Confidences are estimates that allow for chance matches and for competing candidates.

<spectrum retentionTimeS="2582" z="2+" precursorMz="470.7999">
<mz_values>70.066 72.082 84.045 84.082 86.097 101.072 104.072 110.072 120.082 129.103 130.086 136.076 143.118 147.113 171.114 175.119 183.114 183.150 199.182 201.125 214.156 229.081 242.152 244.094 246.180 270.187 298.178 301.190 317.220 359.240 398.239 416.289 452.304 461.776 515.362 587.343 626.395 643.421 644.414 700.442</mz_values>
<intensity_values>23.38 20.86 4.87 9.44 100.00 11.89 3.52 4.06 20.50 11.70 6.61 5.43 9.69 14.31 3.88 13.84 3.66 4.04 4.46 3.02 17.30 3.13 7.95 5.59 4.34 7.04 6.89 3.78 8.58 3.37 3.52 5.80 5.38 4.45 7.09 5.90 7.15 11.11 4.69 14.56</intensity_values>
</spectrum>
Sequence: [Formyl]-VGLQVVAVK 0.85
Elemental formula: C43H77N11O12; Calculated mass: 939.5753 Da; Bond coverage: 6 of 8; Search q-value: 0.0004; Protein match: 60 kDa heat shock protein, mitochondrial (HSPD1, P10809); Species: Homo sapiens; Precursor neutral mass: 939.585 Da; Residues the ladder does not order: V1-L3
Fragment matches: 72.082 = immonium V | 84.045 = immonium Q-17 | 84.082 = immonium K-17 | 86.097 = immonium L/I | 101.072 = immonium Q | 129.103 = y1-18 | 130.086 = y1-17 | 143.118 = int. GL-28 | 147.113 = y1 | 171.114 = int. GL | 214.156 = int. LQ-28 | 242.152 = int. LQ | 246.180 = y2 | 298.178 = b3 | 317.220 = y3 | 398.239 = int. GLQV | 416.289 = y4 | 515.362 = y5 | 626.395 = y6-17 | 643.421 = y6

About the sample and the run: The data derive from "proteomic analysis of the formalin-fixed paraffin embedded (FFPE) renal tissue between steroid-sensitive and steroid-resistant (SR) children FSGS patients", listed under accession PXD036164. The sample is from Homo sapiens. Experimental condition: material: kidney biopsy, formalin-fixed paraffin-embedded; clinical group: focal segmental glomerulosclerosis (children). Cleavage enzyme: trypsin. Setup: Q Exactive HF, HCD.